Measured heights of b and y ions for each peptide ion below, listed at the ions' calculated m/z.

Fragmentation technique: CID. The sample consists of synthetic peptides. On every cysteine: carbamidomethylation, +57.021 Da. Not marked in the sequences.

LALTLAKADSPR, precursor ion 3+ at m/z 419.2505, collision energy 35
185.1284,10 "b2"
298.2125,2 "b3"
359.2037,2 "y3"
372.7036,4 "y7^2"
399.2602,2 "b4"
429.2456,6 "y8^2"
479.7694,15 "y9^2"
536.3115,100 "y10^2"
545.2678,2 "y5"
571.8300,12 "y11^2"

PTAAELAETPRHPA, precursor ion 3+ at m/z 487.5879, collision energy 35
187.1077,14 "y2"
199.1077,7 "b2"
270.1448,3 "b3"
289.1639,1 "y5^2"
324.1666,1 "y3"
339.6877,10 "y6^2"
341.1819,6 "b4"
404.2090,3 "y7^2"
439.7276,7 "y8^2"
470.2245,36 "b5"
480.2677,3 "y4"
496.2696,4 "y9^2"
560.7909,11 "y10^2"
569.2986,1 "b11^2"
577.3205,14 "y5"
583.3086,6 "b6"
596.3094,18 "y11^2"
631.8280,100 "y12^2"
637.8280,38 "b12^2"
654.3457,4 "b7"
678.3682,10 "y6"
682.3519,44 "y13^2"
686.3544,4 "b13^2"
783.3883,4 "b8"
807.4108,3 "y7"
878.4479,3 "y8"

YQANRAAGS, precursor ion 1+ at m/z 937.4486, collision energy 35
292.1292,12 "b2"
363.1663,7 "b3"
461.2467,11 "y5"
477.2092,8 "b4"
575.2896,12 "y6"
633.3104,92 "b5"
646.3267,23 "y7"
704.3475,36 "b6"
774.3853,5 "y8"
775.3846,28 "b7"
832.4060,100 "b8"

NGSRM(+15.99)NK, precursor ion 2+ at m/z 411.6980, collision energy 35
147.1128,20 "y1"
172.0717,10 "b2"
261.1557,10 "y2"
326.1658,20 "y5^2"
354.6765,100 "y6^2"
562.2402,20 "b5"
676.2831,40 "b6"

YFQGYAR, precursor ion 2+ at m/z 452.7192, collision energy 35
175.1190,2 "y1"
246.1561,4 "y2"
297.6534,6 "y5^2"
311.1390,35 "b2"
371.1876,4 "y6^2"
409.2194,4 "y3"
439.1976,16 "b3"
466.2408,50 "y4"
496.2191,2 "b4"
594.2994,100 "y5"
659.2824,1 "b5"
741.3679,6 "y6"

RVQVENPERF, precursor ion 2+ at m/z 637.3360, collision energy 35
306.6768,3 "b5^2"
322.1874,33 "y2"
384.2354,8 "b3"
451.2299,8 "y3"
476.7460,3 "b8^2"
483.3038,8 "b4"
548.2827,19 "y4"
554.7965,100 "b9^2"
612.3464,69 "b5"
662.3256,47 "y5"
726.3893,61 "b6"
791.3682,3 "y6"
823.4421,3 "b7"
890.4366,8 "y7"
952.4847,50 "b8"
1018.4952,6 "y8"
1117.5636,8 "y9"

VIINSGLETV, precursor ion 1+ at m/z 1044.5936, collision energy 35
440.2867,7 "b4"
461.2606,1 "y4"
518.2820,2 "y5"
527.3188,8 "b5"
584.3402,23 "b6"
605.3141,20 "y6"
697.4243,39 "b7"
719.3570,34 "y7"
826.4669,83 "b8"
832.4411,40 "y8"
927.5146,100 "b9"
945.5251,5 "y9"

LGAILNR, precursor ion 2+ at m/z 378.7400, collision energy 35
171.1128,30 "b2"
175.1190,19 "y1"
242.1499,31 "b3"
258.1686,2 "y4^2"
289.1619,20 "y2"
293.6872,9 "y5^2"
322.1979,5 "y6^2"
355.2340,41 "b4"
402.2459,100 "y3"
468.3181,16 "b5"
515.3300,39 "y4"
582.3610,3 "b6"
586.3671,43 "y5"
643.3886,31 "y6"

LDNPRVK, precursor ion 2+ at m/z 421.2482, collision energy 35
147.1128,3 "y1"
229.1183,11 "b2"
246.1812,2 "y2"
250.1712,5 "y4^2"
298.6612,13 "b5^2"
307.1927,100 "y5^2"
343.1612,5 "b3"
364.7061,14 "y6^2"
402.2823,15 "y3"
499.3351,27 "y4"
596.3151,6 "b5"
613.3780,25 "y5"
695.3835,6 "b6"
728.4050,6 "y6"

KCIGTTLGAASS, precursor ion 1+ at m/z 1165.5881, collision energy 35
402.2169,2 "b3"
459.2384,2 "b4"
505.2617,2 "y6"
560.2861,7 "b5"
606.3093,3 "y7"
661.3338,10 "b6"
707.3570,1 "y8"
764.3785,4 "y9"
774.4178,41 "b7"
831.4393,15 "b8"
877.4625,7 "y10"
902.4764,62 "b9"
973.5135,100 "b10"
1037.4932,9 "y11"
1060.5455,80 "b11"